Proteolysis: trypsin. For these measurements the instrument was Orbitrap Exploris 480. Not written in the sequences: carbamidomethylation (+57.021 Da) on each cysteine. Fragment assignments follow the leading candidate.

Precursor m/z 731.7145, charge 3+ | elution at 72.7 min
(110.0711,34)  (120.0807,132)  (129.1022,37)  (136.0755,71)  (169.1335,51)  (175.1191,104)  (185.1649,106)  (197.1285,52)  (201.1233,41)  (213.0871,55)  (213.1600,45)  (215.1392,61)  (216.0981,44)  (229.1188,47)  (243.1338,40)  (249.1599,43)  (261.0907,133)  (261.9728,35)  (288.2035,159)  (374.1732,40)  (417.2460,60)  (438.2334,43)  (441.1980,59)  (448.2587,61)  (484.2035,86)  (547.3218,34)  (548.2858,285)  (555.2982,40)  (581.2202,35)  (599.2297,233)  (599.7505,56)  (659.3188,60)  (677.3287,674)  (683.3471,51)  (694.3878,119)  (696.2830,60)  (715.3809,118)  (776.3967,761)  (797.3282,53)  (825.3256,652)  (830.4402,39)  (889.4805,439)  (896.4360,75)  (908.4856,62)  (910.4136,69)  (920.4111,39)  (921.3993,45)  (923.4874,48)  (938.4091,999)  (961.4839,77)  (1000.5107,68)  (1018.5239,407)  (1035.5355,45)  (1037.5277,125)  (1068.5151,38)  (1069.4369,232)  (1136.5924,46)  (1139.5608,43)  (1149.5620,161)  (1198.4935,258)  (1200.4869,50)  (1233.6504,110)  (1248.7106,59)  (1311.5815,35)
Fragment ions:
m/z 120.0807: immonium F
m/z 129.1022: y1-H2O
m/z 185.1649: a2
m/z 213.1600: b2
m/z 896.4360: y8
m/z 923.4874: b9-H2O
m/z 1068.5151: y10
m/z 1139.5608: y11
Matches:
* VINDELGVTLATASSLDAEFK | tentative, 50%
* none of these | tentative, 50%
Neutral mass: 2192.122 Da